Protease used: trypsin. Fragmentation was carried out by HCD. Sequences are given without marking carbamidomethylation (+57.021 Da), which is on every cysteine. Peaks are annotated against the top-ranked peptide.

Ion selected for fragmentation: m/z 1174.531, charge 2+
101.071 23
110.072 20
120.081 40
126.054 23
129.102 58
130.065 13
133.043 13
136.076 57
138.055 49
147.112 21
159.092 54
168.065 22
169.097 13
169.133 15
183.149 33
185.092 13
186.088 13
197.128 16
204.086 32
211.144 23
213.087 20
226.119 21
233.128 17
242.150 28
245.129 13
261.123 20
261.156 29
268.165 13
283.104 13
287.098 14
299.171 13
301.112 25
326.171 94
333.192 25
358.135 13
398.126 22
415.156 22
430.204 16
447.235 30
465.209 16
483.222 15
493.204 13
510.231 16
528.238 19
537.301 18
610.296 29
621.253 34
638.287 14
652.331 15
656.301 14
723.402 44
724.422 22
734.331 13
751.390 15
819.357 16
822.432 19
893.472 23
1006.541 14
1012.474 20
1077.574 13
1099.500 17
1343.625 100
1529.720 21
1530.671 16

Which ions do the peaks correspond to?
y1 +K = 147.112; y2 +W = 333.192; y3 +N = 447.235; y4 +Y = 610.296; y8 = 1012.474; y9 +S = 1099.500; y11 +PF = 1343.625; y12 +W = 1529.720; b4 = 287.098; b5 +Q = 415.156; b6 +L = 528.238; b7 +Q = 656.301; b8 +Y = 819.357; y1-H2O = 129.102; y3-NH3 = 430.204; b5-NH3 = 398.126; b6-H2O = 510.231; b7-H2O = 638.287; GQL internal = 299.171; DGQ internal = 301.112; GDGQ internal = 358.135; PFSSSD internal = 621.253; immonium Q = 101.071; immonium F = 120.081; immonium Y = 136.076; immonium W = 159.092

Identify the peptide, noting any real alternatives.
GGDGQLQYWPFSSSDLYNWK (0.99)

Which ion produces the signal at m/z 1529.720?
The signal at m/z 1529.720 corresponds to y12, namely the last 12 residues (WPFSSSDLYNWK), charge 1+.

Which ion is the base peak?
m/z 1343.625 is identified as y11, representing the last 11 residues (PFSSSDLYNWK), charge 1+.